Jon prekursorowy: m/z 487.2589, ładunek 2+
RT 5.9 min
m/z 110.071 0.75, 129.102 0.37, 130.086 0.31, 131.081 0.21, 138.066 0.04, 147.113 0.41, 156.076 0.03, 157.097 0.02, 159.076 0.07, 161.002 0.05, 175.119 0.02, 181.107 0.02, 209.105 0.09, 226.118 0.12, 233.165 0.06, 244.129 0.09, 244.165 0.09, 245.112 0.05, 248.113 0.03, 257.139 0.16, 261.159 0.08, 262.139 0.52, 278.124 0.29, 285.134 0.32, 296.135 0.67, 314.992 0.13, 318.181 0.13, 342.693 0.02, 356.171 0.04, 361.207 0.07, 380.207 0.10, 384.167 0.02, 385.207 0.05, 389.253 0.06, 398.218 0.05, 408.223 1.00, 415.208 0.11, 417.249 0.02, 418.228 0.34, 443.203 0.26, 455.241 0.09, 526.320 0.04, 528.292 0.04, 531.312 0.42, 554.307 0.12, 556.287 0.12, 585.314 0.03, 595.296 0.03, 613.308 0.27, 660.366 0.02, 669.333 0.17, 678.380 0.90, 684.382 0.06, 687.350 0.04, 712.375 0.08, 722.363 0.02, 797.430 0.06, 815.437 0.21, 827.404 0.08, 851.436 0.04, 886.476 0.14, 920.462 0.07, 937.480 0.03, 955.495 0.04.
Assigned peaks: 147.11 (y(1)); 262.14 (y(2)); 361.21 (y(3)); 418.23 (y(4)); 531.31 (y(5)); 678.38 (y(6)); 815.44 (y(7)); 408.22 (y(7)^2); 886.48 (y(8)); 159.08 (b(2)); 296.14 (b(3)); 443.20 (b(4)); 556.29 (b(5)); 613.31 (b(6)); 712.38 (b(7)); 827.40 (b(8)); 129.10 (y(1)-H2O); 130.09 (y(1)-NH3); 244.13 (y(2)-H2O); 245.11 (y(2)-NH3); 660.37 (y(6)-H2O); 797.43 (y(7)-H2O); 278.12 (b(3)-H2O); 595.30 (b(6)-H2O); 131.08 (a(2)); 415.21 (a(4)); 528.29 (a(5)); 585.31 (a(6)); 684.38 (a(7)); 157.10 (internal GV); 233.17 (internal FL-CO); 257.14 (internal HF-CO); 261.16 (internal FL); 285.13 (internal HF); 318.18 (internal FLG); 356.17 (internal AHF); 385.21 (internal LGVD); 398.22 (internal HFL); 417.25 (internal FLGV); 455.24 (internal HFLG); 110.07 (immonium H)
ID: SAHFLGVDK
Probability correct: 0.99
Elemental formula: C44H68N12O13
Calculated monoisotopic mass: 972.5029 Da
Precursor mass error: +0.4 ppm
Matched intensity: 87%
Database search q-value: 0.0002
Residues whose order the peaks leave open: none

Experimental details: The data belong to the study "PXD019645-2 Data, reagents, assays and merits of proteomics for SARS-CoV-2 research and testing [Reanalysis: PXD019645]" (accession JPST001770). Enzymatic digestion was performed using trypsin. The peptides were measured on Orbitrap Fusion Lumos.